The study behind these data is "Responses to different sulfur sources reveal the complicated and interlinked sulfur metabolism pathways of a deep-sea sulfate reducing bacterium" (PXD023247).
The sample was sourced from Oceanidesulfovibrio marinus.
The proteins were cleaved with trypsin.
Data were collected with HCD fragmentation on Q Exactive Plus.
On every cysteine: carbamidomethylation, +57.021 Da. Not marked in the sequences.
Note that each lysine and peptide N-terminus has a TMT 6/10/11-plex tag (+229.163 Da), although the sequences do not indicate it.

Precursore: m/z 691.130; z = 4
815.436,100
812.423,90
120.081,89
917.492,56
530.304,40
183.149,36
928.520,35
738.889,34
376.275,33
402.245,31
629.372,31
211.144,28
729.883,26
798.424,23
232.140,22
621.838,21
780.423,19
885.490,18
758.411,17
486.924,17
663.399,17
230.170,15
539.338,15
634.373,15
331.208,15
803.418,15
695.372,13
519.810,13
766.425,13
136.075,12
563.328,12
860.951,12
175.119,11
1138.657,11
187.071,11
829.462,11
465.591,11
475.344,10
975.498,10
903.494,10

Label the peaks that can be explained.
immonium F 120.081
y1 175.119
internal PL-CO 183.149
internal GE 187.071
internal PL 211.144
tag ion 230.170
y2 232.140
y3 331.208
y4 402.245
b7^2 519.810
y5 530.304
b3-H2O 539.338
b9^2 621.838
y6 629.372
b10^2 695.372
b11-H2O^2 729.883
b11^2 738.889
y7 758.411
b12-H2O^2 803.418
b12^2 812.423
y8 815.436
b13^2 860.951
b14^2 917.492
y9 928.520
y11 1138.657

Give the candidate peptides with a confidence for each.
1) DVLIRPDGM(ox)FSFPLIGEVQAVGR | 99%

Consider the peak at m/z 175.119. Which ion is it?
The annotation at m/z 175.119 is y1, which stands for the last residue (R), charge 1+.